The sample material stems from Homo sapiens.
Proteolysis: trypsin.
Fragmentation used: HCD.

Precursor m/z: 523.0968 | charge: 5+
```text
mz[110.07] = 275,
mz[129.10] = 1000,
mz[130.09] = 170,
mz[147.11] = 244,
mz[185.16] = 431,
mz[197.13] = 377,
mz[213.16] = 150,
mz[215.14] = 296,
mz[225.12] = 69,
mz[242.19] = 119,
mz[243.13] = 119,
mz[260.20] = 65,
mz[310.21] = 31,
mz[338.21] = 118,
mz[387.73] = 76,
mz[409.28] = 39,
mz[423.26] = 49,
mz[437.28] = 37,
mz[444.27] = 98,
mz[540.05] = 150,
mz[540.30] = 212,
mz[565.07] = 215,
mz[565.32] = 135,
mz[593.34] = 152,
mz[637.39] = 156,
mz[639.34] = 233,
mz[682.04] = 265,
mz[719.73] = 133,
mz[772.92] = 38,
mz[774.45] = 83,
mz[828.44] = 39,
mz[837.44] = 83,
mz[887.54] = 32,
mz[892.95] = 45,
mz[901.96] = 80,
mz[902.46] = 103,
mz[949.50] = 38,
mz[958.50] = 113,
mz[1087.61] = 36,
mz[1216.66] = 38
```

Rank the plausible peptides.
ELLVLKLEEAEKEAELHLTYLK
Probability: 99%

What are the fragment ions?
- y1, 147.11
- y2, 260.20
- y3, 423.26
- y5, 637.39
- y6, 774.45
- y6++, 387.73
- y7, 887.54
- y7++, 444.27
- y9, 1087.61
- y10, 1216.66
- y13++, 772.92
- y14++, 837.44
- y15++, 901.96
- y16++, 958.50
- y16+++, 639.34
- y17+++, 682.04
- y18+++, 719.73
- b2, 243.13
- y1-H2O, 129.10
- y1-NH3, 130.09
- y2-H2O, 242.19
- y14-H2O++, 828.44
- y15-H2O++, 892.95
- y16-H2O++, 949.50
- b2-H2O, 225.12
- b3-H2O, 338.21
- b4-H2O, 437.28
- a2, 215.14
- internal LV-CO, 185.16
- internal LV, 213.16
- imm H, 110.07
- y15++ iso1, 902.46

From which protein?
RING finger protein 214 (RNF214, Q8ND24), residues 361 to 382.

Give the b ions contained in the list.
b2.

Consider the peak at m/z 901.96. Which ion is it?
The signal at m/z 901.96 corresponds to y15++, namely the last 15 residues (EEAEKEAELHLTYLK), charge 2+.